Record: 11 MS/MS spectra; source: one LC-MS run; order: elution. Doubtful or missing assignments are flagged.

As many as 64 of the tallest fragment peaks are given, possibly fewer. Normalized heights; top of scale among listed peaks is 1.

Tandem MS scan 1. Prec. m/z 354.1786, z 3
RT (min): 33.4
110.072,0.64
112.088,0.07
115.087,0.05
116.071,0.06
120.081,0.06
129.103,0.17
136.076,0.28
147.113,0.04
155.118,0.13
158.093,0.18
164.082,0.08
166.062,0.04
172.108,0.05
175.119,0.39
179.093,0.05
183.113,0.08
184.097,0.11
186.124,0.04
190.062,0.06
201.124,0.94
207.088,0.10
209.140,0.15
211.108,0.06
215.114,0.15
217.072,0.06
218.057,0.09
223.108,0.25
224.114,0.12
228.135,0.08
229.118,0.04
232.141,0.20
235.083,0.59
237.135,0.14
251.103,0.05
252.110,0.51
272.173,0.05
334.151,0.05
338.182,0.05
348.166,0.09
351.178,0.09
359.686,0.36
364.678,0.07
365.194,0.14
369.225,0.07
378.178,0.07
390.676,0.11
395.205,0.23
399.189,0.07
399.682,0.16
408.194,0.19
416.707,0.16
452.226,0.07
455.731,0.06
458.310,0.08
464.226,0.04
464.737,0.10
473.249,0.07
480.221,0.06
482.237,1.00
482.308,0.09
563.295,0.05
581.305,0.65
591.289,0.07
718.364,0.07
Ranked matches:
* N(deam)LNHVSYGR (probable)
PTMs: deamidation on N1 | Precursor error: +4.0 ppm | Backbone bonds with an ion: 8 of 8 | Order taken from the database: none
Fragment annotation: imm. H (110.072); imm. R-NH3 (112.088); imm. Y (136.076); y1-NH3 (158.093); y1 (175.119); a2 (201.124); int(HV-CO) (209.140); b2-H2O (211.108); y2-NH3 (215.114); int(SY-CO) (223.108); int(NH-CO) (224.114); int(LN) (228.135); b2 (229.118); y2 (232.141); int(HV) (237.135); int(SY) (251.103); int(NH) (252.110); int(NHV) (351.178); y6++ (359.686); int(LNH) (365.194); y3-NH3 (378.178); y3 (395.205); y7-NH3++ (408.194); y7++ (416.707); a4 (452.226); y4-H2O (464.226); y8-NH3++ (464.737); y8++ (473.249); b4 (480.221); y4 (482.237); y5-H2O (563.295); y5 (581.305); y6 (718.364)

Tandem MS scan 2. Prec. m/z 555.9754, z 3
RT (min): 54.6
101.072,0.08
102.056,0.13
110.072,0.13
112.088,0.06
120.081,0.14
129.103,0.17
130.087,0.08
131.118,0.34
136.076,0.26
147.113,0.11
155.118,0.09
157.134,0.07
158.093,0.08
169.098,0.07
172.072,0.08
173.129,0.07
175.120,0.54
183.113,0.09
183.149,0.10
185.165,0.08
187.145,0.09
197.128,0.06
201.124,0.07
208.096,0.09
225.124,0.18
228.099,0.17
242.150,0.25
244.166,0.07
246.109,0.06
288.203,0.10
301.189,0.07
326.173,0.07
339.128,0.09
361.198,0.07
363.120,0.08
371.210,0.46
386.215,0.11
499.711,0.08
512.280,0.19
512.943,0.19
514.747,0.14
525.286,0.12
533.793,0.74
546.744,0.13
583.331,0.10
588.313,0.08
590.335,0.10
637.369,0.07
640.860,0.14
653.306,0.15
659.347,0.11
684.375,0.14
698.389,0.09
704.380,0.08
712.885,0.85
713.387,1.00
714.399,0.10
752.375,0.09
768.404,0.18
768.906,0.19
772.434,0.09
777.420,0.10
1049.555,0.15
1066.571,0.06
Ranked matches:
* IQGSTIPIN(deam)QARPNR (probable)
* IQGSTIPINQ(deam)ARPNR (outside chance)
The doubt is over which residue is modified.
PTMs: deamidation on N9 | Precursor error: +5.1 ppm | Backbone bonds with an ion: 7 of 14 | Order taken from the database: I1-Q2, S4-T5, P7-N9, Q10-R12, P13-N14
Fragment annotation, taking the likeliest candidate: imm. Q (101.072); imm. R-NH3 (112.088); y1-NH3 (158.093); y1 (175.120); b2-NH3 (225.124); int(GST-H2O) (228.099); b2 (242.150); int(GST) (246.109); int(PIN(deam)) (326.173); y6++ (371.210); y3 (386.215); y4-NH3 (525.286); y9++ (533.793); y10++ (590.335); y12++ (684.375); y13++ (712.885); y13++ M+1 (713.387); y14-NH3++ (768.404); y14-NH3++ M+1 (768.906); y9-NH3 (1049.555); y9 (1066.571)

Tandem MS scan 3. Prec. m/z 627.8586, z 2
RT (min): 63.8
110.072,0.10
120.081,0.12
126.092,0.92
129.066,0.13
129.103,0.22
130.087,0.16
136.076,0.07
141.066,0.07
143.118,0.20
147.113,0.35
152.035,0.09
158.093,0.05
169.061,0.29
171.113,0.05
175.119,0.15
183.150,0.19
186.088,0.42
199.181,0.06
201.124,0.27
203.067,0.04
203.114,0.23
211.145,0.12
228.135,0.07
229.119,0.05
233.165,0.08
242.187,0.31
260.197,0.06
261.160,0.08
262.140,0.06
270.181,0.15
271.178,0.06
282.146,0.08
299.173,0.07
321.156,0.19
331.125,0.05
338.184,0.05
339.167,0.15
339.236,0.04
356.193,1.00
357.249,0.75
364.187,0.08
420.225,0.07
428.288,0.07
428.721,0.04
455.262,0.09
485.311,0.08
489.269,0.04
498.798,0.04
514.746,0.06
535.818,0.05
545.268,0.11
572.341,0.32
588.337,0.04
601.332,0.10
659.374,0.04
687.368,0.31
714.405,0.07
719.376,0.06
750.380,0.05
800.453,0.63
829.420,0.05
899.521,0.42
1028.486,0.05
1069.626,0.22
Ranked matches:
* GQK(ac)VLDSGAPIK (probable)
PTMs: acetylation on K3 | Precursor error: +3.7 ppm | Backbone bonds with an ion: 10 of 11 | Order taken from the database: G1-Q2
Fragment annotation: imm. K(ac)-NH3 (126.092); int(GA) (129.066); y1-H2O (129.103); y1-NH3 (130.087); imm. K(ac) (143.118); y1 (147.113); a2 (158.093); b2-NH3 (169.061); int(PI-CO) (183.150); b2 (186.088); int(LD-CO) (201.124); int(DS) (203.067); int(PI) (211.145); int(LD) (229.119); y2-H2O (242.187); y2 (260.197); int(K(ac)V) (270.181); int(QK(ac)-CO) (271.178); int(QK(ac)) (299.173); int(DSGA) (331.125); b3-H2O (338.184); b3-NH3 (339.167); b3 (356.193); y3 (357.249); y4 (428.288); b4 (455.262); y5 (485.311); y6 (572.341); y7 (687.368); y8 (800.453); y9 (899.521); y10 (1069.626)

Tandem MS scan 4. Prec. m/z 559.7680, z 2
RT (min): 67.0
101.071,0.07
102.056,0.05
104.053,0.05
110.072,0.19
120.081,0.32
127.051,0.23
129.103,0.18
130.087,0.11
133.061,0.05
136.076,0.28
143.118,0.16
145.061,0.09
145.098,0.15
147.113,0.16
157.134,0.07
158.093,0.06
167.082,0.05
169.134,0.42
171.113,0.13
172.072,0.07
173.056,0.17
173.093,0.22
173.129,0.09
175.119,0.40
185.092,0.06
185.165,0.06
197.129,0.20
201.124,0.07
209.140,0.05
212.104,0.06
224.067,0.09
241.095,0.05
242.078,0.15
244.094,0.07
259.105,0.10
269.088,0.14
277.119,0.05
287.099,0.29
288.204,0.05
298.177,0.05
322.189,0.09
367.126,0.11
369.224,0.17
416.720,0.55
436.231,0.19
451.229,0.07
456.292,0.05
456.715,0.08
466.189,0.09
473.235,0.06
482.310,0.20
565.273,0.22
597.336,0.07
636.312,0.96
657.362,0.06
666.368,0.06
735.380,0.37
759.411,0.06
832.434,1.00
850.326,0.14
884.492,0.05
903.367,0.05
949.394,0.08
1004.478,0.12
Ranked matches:
* N(deam)GNPVAENFR (favoured)
* NGN(deam)PVAENFR (outside chance)
The doubt is over which residue is modified.
Fragment annotation, taking the likeliest candidate: imm. E (102.056); imm. F (120.081); int(VA-CO) (143.118); a2 (145.061); y1-NH3 (158.093); int(PV-CO) (169.134); int(VA) (171.113); int(GN) (172.072); b2 (173.056); y1 (175.119); int(PV) (197.129); int(NP) (212.104); int(EN) (244.094); a3 (259.105); b3-H2O (269.088); b3 (287.099); y2 (322.189); b4-NH3 (367.126); y7++ (416.720); y3 (436.231); y4 (565.273); y5 (636.312); y6 (735.380); y7 (832.434)

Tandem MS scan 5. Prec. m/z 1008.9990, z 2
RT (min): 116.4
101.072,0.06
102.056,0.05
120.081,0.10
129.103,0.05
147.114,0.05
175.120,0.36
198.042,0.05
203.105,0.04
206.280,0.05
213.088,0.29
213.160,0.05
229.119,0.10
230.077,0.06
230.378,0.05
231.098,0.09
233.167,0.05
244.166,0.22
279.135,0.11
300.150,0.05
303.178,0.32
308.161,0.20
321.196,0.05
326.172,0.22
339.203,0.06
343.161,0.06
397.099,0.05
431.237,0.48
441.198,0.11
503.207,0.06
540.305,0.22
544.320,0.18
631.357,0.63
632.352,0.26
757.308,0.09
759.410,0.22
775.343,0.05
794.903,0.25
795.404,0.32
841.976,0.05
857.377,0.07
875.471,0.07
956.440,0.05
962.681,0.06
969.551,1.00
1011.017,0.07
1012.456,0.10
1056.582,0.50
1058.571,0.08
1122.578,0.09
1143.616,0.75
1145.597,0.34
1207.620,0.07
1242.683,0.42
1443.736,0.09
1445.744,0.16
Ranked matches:
* ETIDN(deam)NSVSSPLQSLQQR (probable)
* ETIDNN(deam)SVSSPLQSLQQR (outside chance)
The doubt is over which residue is modified.
PTMs: deamidation on N5 | Precursor error: +3.7 ppm | Backbone bonds with an ion: 11 of 17 | Order taken from the database: E1-T2, I3-S7, P11-L12
Fragment annotation, taking the likeliest candidate: imm. Q (101.072); a1 (102.056); y1 (175.120); a2 (203.105); b2-H2O (213.088); int(ID) (229.119); int(N(deam)N) (230.077); b2 (231.098); y2 (303.178); b3-H2O (326.172); int(PLQ) (339.203); y3 (431.237); b4-H2O (441.198); y4 (544.320); y5 (631.357); b7-H2O (757.308); y6 (759.410); y8 (969.551); y9 (1056.582); y10 (1143.616); y11 (1242.683)

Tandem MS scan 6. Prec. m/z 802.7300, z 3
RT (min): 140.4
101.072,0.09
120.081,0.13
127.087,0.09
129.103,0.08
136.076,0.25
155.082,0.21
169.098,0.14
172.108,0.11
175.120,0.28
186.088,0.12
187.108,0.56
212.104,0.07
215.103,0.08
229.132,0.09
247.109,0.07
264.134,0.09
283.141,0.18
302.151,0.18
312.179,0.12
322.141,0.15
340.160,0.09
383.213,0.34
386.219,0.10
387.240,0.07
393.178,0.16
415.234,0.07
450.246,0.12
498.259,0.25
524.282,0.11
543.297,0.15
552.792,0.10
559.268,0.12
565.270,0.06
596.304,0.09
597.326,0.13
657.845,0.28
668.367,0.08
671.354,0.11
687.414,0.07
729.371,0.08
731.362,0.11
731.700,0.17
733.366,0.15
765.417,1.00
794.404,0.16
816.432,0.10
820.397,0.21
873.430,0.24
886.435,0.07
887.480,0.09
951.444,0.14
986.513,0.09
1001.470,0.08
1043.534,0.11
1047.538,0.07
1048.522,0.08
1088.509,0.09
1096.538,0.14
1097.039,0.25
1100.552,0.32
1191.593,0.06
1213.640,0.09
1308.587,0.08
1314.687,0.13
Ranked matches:
* DVPGFLQQ(deam)SQNSGPGQPAVWHR (uncertain)
* DVPGFLQ(deam)QSQNSGPGQPAVWHR (outside chance)
* DVPGFLQQSQN(deam)SGPGQPAVWHR (outside chance)
* DVPGFLQQSQ(deam)NSGPGQPAVWHR (outside chance)
The doubt is over which residue is modified.
Fragment annotation, taking the likeliest candidate: imm. Q (101.072); imm. F (120.081); y1 (175.120); a2 (187.108); int(GPG) (212.104); b2 (215.103); int(PGQ) (283.141); int(PGF) (302.151); y2 (312.179); int(GPGQ) (340.160); y6++ (383.213); int(PGFL) (415.234); y3 (498.259); y9++ (524.282); int(PGFLQ) (543.297); y10++ (552.792); y11++ (596.304); y4 (597.326); y5 (668.367); y20+++ (731.362); y20+++ M+1 (731.700); y6 (765.417); b8 (886.435); y20++ (1096.538); y20++ M+1 (1097.039)

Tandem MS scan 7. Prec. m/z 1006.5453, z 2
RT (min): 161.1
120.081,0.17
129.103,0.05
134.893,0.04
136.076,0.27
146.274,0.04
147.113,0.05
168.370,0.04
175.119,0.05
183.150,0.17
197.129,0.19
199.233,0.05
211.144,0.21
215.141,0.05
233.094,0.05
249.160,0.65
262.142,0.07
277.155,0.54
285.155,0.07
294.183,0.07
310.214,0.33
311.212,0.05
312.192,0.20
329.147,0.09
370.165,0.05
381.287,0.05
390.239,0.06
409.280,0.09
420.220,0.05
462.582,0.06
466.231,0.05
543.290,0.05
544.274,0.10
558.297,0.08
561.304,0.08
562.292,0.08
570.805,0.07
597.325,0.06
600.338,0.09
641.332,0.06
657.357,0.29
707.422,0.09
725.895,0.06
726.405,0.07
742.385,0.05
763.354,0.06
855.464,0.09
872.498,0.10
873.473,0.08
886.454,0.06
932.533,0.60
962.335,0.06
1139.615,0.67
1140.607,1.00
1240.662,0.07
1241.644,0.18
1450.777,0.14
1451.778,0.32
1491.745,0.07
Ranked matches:
* YILGNPLTPGVTQ(deam)GPQIDK (uncertain)
* YILGN(deam)PLTPGVTQGPQIDK (uncertain)
* YILGNPLTPGVTQGPQIDK with an M+1 precursor (outside chance)
Fragment annotation, taking the likeliest candidate: y1-H2O (129.103); imm. Y (136.076); y1 (147.113); int(PL-CO) (183.150); int(LT-H2O) (197.129); int(PL) (211.144); int(LT) (215.141); a2 (249.160); y2 (262.142); b2 (277.155); int(LGN) (285.155); int(PLT-H2O) (294.183); int(PLT) (312.192); b3 (390.239); b5-H2O (543.290); b5-NH3 (544.274); b5 (561.304); y11-NH3++ (562.292); y11++ (570.805); y5 (600.338); b6-NH3 (641.332); y6 (657.357); b8-NH3 (855.464); b8 (872.498); y11 (1140.607); y12 (1241.644); y14 (1451.778)

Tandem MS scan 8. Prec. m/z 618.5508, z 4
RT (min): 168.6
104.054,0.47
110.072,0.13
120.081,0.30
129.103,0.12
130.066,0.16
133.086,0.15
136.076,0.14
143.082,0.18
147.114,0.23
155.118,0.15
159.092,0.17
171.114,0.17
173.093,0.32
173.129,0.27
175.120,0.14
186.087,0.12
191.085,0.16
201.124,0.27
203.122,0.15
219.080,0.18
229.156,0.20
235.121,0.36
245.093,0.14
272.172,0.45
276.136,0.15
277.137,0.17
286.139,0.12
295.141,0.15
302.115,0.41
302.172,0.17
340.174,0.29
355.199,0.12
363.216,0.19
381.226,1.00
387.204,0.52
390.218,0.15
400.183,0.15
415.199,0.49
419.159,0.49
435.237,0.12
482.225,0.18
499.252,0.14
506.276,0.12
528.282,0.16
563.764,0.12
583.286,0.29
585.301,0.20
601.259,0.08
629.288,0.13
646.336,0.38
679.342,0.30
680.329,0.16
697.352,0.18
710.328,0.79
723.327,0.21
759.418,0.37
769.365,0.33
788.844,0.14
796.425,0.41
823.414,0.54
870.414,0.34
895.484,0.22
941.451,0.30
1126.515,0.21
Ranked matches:
* VN(deam)AVNPTVVMTSMGQATWSDPHK (secure)
PTMs: deamidation on N2 | Precursor error: +4.9 ppm | Backbone bonds with an ion: 14 of 22 | Order taken from the database: V1-A3, V4-N5, P6-T7, T11-S12, G14-Q15, S19-D20, P21-H22
Fragment annotation: imm. M (104.054); imm. H (110.072); y1-H2O (129.103); y1 (147.114); imm. W (159.092); b3 (286.139); y3-H2O (363.216); y3 (381.226); int(N(deam)AVN) (400.183); b5-NH3 (482.225); b5 (499.252); int(PTVVM) (528.282); y10++ (563.764); y5 (583.286); y11++ (629.288); b7-H2O (679.342); b7-NH3 (680.329); b7 (697.352); y13++ (723.327); y6 (769.365); y14++ (788.844); b8 (796.425); y7 (870.414); b9 (895.484); y8 (941.451); y10 (1126.515)

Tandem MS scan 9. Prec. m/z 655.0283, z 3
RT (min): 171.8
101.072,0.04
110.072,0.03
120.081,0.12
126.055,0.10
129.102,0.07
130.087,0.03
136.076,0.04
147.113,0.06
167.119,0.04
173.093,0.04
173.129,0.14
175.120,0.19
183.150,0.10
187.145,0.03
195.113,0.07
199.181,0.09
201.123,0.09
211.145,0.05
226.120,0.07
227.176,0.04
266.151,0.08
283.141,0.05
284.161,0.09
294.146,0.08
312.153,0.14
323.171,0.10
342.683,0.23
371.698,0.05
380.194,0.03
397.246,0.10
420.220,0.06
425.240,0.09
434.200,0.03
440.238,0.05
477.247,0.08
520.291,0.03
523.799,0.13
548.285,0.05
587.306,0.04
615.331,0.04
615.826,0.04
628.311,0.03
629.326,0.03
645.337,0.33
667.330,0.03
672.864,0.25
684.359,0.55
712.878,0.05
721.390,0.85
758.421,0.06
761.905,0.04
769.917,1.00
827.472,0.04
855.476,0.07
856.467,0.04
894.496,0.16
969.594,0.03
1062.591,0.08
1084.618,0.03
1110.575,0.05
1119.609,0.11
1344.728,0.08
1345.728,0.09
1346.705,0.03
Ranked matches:
* (pyro)-QSILPPPQGPAPIPFQHR (secure)
PTMs: cyclisation to pyroglutamate on the N-terminus | Precursor error: +7.9 ppm | Backbone bonds with an ion: 11 of 17 | Order taken from the database: Q1-I3, P7-Q8, P10-A11, P12-I13, Q16-H17
Fragment annotation: imm. Q (101.072); imm. H (110.072); imm. F (120.081); int(PP-CO) (167.119); int(SI-CO) (173.129); y1 (175.120); int(LP-CO) (183.150); int(PP) (195.113); int(IL-CO) (199.181); int(SI) (201.123); int(LP) (211.145); int(PQ) (226.120); int(IL) (227.176); int(PAP) (266.151); int(PQG) (283.141); a3 (284.161); b3-H2O (294.146); b3 (312.153); int(PPQ) (323.171); y5++ (342.683); int(PPQG) (380.194); a4 (397.246); b4 (425.240); y3 (440.238); int(PPPQG) (477.247); int(PPQGPA) (548.285); y4 (587.306); y11-NH3++ (615.826); y5-NH3 (667.330); y12++ (672.864); y5 (684.359); y13-NH3++ (712.878); y13++ (721.390); y14++ (769.917); y7 (894.496); y9 (1062.591); y10 (1119.609); y12 (1344.728); y12 M+1 (1345.728)

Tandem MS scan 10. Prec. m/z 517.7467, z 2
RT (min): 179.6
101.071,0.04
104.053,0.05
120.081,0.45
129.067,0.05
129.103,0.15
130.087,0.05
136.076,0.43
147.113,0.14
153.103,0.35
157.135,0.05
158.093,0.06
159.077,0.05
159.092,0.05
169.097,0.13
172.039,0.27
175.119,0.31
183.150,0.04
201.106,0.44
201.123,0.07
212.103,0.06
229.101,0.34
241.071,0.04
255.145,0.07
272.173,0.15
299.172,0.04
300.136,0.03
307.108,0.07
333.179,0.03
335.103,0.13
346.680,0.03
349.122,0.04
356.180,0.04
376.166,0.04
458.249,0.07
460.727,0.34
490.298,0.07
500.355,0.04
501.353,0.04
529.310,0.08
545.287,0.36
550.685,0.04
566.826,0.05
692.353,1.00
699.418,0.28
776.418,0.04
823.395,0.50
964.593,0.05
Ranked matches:
* (carb)-APMFSWPR (probable)
PTMs: carbamylation on the N-terminus | Precursor error: -1.5 ppm | Backbone bonds with an ion: 7 of 7 | Order taken from the database: none
Fragment annotation: imm. M (104.053); imm. F (120.081); y1-NH3 (158.093); imm. W (159.092); y1 (175.119); int(PM-CO) (201.106); b2 (212.103); int(PM) (229.101); y2-NH3 (255.145); y2 (272.173); y5++ (346.680); y3 (458.249); y7++ (460.727); y4 (545.287); y5 (692.353); y6 (823.395)

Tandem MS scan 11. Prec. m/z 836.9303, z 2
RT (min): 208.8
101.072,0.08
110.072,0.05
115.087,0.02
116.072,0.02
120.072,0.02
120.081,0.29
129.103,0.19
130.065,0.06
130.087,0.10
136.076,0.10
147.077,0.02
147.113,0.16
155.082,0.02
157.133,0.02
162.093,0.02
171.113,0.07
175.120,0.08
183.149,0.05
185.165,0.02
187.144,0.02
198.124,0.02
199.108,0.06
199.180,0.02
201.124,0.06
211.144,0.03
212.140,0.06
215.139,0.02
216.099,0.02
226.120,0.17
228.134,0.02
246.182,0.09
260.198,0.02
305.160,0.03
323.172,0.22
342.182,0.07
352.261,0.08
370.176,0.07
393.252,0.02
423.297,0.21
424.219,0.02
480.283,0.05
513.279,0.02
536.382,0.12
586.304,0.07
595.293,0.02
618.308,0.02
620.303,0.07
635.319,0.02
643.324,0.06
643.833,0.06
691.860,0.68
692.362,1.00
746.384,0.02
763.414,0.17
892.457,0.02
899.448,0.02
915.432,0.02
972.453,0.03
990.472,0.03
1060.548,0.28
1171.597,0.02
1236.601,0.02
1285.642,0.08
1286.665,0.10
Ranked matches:
* (ac)-FTPPQPAEPWSFVK (probable)
PTMs: acetylation on the N-terminus | Precursor error: +9.8 ppm | Backbone bonds with an ion: 8 of 13 | Order taken from the database: F1-T2, P3-Q5, P6-A7, P9-W10
Fragment annotation: imm. Q (101.072); imm. F (120.081); y1-H2O (129.103); y1-NH3 (130.087); y1 (147.113); a1 (162.093); y2 (246.182); int(PPQ) (323.172); b3-H2O (370.176); y3 (393.252); int(TPPQ) (424.219); y4 (480.283); b5-H2O (595.293); int(PPQPAE) (620.303); y12++ (691.860); y12++ M+1 (692.362); y6-NH3 (746.384); y6 (763.414); y7 (892.457); y9 (1060.548)

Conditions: Species: Homo sapiens. Sample conditions: method: Q Exactive, LC-MS/MS. For digestion, trypsin was used. Fragmentation method: HCD.